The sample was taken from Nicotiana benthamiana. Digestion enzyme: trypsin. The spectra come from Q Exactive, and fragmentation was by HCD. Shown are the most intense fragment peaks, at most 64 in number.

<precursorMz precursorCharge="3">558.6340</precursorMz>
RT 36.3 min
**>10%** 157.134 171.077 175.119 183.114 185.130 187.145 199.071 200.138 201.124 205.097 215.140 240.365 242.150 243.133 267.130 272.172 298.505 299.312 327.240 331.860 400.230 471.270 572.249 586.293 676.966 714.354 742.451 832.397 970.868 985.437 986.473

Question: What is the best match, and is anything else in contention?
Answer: LELAIYSAVQDAQPR, 0.99

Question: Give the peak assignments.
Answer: y6 714.354, y5 586.293, y4 471.270, a2 215.140, y2 272.172, b2 243.133, y3 400.230, y1 175.119

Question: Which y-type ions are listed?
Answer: y1, y2, y3, y4, y5 and y6.

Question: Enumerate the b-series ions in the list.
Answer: b2.